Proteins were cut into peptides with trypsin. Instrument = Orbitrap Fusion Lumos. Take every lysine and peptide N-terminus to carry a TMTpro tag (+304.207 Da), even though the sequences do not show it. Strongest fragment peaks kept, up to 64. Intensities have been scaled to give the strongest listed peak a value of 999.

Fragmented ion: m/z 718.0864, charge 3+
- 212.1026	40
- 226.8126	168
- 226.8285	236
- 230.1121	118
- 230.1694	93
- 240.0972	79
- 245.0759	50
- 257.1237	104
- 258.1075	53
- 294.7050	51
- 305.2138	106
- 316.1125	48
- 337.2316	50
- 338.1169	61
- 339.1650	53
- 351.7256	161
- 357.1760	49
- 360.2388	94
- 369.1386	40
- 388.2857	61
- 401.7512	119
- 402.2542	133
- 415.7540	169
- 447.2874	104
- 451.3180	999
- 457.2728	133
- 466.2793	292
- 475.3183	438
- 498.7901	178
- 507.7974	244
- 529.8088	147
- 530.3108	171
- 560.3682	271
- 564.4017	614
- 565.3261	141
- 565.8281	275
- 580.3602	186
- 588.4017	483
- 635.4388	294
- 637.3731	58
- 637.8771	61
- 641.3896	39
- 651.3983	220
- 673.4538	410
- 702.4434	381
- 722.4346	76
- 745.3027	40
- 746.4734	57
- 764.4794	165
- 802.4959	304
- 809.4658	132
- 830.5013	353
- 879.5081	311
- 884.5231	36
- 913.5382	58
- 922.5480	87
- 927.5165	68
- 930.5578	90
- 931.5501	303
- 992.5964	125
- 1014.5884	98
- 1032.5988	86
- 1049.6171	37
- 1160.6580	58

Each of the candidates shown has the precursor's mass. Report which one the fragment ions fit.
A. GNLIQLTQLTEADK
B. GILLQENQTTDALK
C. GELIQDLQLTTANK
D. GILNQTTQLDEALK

(D)

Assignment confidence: very high, 99%
Peak identities:
451.3180  y1
564.4017  y2
635.4388  y3
764.4794  y4
879.5081  y5
992.5964  y6
475.3183  b2
588.4017  b3
702.4434  b4
830.5013  b5
931.5501  b6
1032.5988  b7
1160.6580  b8
746.4734  y4-H2O
913.5382  b6-H2O
1014.5884  b7-H2O
212.1026  internal-QT-H2O
230.1121  internal-QT
245.0759  internal-DE
316.1125  internal-DEA
357.1760  internal-QLD
305.2138  whole tag